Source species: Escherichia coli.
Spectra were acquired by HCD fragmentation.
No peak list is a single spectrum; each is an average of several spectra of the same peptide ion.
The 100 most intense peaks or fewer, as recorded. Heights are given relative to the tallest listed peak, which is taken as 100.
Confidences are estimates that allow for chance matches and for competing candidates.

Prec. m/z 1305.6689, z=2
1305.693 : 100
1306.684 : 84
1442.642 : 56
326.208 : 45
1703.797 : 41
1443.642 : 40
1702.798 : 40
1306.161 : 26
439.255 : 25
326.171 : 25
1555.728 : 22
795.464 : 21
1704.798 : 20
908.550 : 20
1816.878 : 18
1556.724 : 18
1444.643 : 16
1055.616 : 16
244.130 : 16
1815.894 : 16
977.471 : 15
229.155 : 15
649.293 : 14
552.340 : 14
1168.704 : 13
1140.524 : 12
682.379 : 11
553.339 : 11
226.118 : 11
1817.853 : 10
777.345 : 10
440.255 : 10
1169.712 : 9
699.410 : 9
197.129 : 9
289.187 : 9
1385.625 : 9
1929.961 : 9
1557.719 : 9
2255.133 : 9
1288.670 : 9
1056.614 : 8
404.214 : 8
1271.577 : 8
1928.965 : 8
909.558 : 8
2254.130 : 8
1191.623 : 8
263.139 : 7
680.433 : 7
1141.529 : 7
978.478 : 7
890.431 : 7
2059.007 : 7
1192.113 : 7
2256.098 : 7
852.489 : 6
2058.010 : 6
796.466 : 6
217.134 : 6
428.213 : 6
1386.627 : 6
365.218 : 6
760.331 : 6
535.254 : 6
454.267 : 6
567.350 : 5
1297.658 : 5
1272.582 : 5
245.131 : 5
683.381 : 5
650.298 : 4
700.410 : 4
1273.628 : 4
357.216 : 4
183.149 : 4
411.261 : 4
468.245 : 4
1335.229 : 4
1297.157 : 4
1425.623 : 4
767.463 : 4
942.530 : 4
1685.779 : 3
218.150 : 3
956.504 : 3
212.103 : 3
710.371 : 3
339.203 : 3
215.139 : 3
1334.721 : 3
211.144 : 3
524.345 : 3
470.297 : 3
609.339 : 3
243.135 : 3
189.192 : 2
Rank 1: IDKPVELIFIGNMYSLQNMDAAK, near certain, 99%
Modified residues: none
Formula: C117H188N28O35S2
Bonds covered: 17 of 22
What each peak is:
218.150  y2 +AK
289.187  y3 +A
404.214  y4 +D
535.254  y5 +M
649.293  y6 +N
977.471  y9 +SLQ
1271.577  y11 +MY
1385.625  y12 +N
1442.642  y13 +G
1555.728  y14 +I
1702.798  y15 +F
1815.894  y16 +I
1928.965  y17 +L
2058.010  y18 +E
2254.130  y20 +PV
1191.623  y21^2+ +K
357.216  b3 +IDK
454.267  b4 +P
682.379  b6 +VE
795.464  b7 +L
908.550  b8 +I
1055.616  b9 +F
1168.704  b10 +I
760.331  y7-17
1425.623  y13-17
1685.779  y15-17
339.203  b3-18
767.463  a7
1297.157  precursor-17^2+
197.129  int PV
215.139  int EL-28
243.135  int EL
244.130  int DK
326.171  int PVE
439.255  int PVEL
440.255  int DKPV
552.340  int PVELI
699.410  int PVELIF
245.131  int DK isotope
650.298  y6 isotope
683.381  b6 isotope
700.410  int PVELIF isotope
796.466  b7 isotope
909.558  b8 isotope
978.478  y9 isotope
1056.614  b9 isotope
1169.712  b10 isotope
1192.113  y21^2+ isotope
1272.582  y11 isotope
1297.658  precursor-17^2+ isotope
1386.627  y12 isotope
1443.642  y13 isotope
1444.643  y13 2nd isotope
1556.724  y14 isotope
1557.719  y14 2nd isotope
1703.797  y15 isotope
1704.798  y15 2nd isotope
1816.878  y16 isotope
1817.853  y16 2nd isotope
1929.961  y17 isotope
2059.007  y18 isotope
2255.133  y20 isotope